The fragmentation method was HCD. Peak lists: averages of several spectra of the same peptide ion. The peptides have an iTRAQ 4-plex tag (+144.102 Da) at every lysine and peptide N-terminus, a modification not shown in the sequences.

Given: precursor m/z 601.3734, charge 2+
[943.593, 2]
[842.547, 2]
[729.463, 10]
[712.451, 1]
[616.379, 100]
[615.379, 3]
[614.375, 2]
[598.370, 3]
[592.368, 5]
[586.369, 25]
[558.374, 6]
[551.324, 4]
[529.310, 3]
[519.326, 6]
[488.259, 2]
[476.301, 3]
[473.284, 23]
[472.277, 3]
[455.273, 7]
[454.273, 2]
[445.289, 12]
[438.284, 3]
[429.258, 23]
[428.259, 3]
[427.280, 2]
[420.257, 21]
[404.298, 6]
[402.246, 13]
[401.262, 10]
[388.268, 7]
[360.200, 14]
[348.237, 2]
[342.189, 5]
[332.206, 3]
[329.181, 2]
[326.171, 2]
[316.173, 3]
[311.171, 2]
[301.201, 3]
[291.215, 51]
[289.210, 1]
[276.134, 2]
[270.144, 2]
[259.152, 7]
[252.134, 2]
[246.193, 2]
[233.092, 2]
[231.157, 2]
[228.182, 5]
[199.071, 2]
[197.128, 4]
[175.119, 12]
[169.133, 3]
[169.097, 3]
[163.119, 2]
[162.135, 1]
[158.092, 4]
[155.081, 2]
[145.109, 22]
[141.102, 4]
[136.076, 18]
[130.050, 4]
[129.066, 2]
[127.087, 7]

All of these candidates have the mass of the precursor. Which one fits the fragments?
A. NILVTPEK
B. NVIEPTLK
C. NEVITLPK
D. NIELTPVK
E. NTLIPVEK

E, sequence NTLIPVEK.

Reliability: secure
Marked peaks: whole tag 145.109; int(PV-CO) 169.133; int(PV) 197.128; a1 231.157; b1 259.152; y1 291.215; int(PVE) 326.171; a2 332.206; b2-H2O 342.189; b2 360.200; y2-H2O 402.246; y2 420.257; a3 445.289; b3-H2O 455.273; b3 473.284; y3 519.326; a4 558.374; b4 586.369; prec-H2O^2 592.368; y4-H2O 598.370; y4 616.379; y5 729.463; y6 842.547; y7 943.593